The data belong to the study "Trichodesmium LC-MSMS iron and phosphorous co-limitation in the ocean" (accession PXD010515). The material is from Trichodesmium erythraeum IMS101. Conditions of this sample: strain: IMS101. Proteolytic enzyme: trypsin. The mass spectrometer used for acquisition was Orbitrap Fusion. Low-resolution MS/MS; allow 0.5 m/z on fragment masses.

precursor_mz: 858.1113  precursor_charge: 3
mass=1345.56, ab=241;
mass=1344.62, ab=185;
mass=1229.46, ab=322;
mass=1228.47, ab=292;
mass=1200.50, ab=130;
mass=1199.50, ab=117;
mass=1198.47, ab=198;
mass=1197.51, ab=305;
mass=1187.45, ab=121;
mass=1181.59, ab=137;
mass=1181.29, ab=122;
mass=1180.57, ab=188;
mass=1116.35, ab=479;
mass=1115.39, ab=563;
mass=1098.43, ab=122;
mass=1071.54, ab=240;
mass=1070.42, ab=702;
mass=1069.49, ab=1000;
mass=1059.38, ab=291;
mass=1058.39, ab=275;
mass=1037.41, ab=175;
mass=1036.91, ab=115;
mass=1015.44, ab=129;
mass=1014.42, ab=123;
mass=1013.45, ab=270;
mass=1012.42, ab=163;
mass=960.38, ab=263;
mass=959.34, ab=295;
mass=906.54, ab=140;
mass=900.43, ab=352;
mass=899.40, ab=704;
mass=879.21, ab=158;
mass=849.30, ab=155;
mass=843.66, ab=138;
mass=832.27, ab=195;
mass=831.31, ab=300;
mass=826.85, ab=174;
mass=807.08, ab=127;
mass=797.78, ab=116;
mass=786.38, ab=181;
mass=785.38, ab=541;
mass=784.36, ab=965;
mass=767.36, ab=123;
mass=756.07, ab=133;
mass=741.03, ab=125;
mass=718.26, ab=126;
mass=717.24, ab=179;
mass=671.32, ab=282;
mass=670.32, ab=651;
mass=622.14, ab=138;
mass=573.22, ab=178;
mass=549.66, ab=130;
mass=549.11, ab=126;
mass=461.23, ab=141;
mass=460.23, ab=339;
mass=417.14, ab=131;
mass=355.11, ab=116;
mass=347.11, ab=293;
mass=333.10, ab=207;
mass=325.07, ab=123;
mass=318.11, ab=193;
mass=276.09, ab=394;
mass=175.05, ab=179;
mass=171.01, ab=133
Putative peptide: TSEVYHNQVGIFQGLDNPIIATR
Certainty: firm, 99%
Molecular formula: C114H178N32O36 | Theoretical neutral mass: 2571.3082 Da | Intensity explained: 68% | Backbone bonds with an ion: 19 of 22 | Protein match: Anthranilate synthase, component II (Tery_5029, Q10UY3) | Location: 110-132 | Residues whose order the peaks leave open: T1-E3, Y5-H6
Fragment annotation:
175.05: y1
276.09: y2
347.11: y3
460.23: y4
573.22: y5
670.32: y6
784.36: y7
899.40: y8
1012.42: y9
1069.49: y10
1197.51: y11
1344.62: y12
318.11: b3
417.14: b4
717.24: b6
831.31: b7
959.34: b8
1058.39: b9
1115.39: b10
1228.47: b11
767.36: y7-NH3
1180.57: y11-NH3
171.01: b2-H2O
1098.43: b10-NH3
461.23: y4 isotope
671.32: y6 isotope
785.38: y7 isotope
832.27: b7 isotope
900.43: y8 isotope
1070.42: y10 isotope
1116.35: b10 isotope
1198.47: y11 isotope